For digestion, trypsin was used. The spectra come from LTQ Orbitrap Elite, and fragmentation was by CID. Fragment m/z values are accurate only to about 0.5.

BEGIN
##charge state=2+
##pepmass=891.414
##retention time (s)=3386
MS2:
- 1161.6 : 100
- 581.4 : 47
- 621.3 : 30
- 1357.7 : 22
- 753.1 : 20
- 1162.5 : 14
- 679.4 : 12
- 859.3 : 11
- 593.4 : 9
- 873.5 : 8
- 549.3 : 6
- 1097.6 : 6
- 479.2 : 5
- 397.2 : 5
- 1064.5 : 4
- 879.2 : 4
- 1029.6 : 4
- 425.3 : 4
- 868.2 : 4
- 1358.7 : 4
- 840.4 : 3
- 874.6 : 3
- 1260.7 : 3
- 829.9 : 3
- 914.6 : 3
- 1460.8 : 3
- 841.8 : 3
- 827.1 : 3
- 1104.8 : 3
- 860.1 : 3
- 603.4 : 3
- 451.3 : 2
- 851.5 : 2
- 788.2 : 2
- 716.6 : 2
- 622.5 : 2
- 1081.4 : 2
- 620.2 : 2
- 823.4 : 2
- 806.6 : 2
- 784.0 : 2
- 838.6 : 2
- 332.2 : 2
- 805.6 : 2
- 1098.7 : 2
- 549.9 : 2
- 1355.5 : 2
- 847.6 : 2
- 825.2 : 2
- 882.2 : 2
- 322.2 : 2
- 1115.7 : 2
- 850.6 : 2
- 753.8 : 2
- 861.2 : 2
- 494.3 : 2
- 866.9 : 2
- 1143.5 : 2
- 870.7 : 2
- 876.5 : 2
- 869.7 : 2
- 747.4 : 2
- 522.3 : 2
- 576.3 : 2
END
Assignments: 1161.6 (y10) | 581.4 (y10(2+)) | 621.3 (b6) | 1357.7 (y12) | 753.1 (y13(2+)) | 1162.5 (y10 13C) | 679.4 (y12(2+)) | 593.4 (a6) | 397.2 (a4) | 1064.5 (y9) | 1029.6 (b10) | 425.3 (b4) | 1358.7 (y12 13C) | 1260.7 (y11) | 914.6 (b9) | 1460.8 (b14) | 603.4 (b6-H2O) | 622.5 (b6 13C) | 322.2 (y2) | 1143.5 (y10-H2O) | 522.3 (b5)
Call: GGYFPVPPVDSTQDM[Oxidation]R
Chance of being right: 0.90
Also possible: nothing close
Formula: C78H116N20O26S; Theoretical neutral mass: 1780.8090 Da; Intensity explained: 70%; Bond coverage: 8 of 15; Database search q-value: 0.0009; Order not fixed by the main ion series: G1-Y3, P8-V9, S11-D14, M15-R16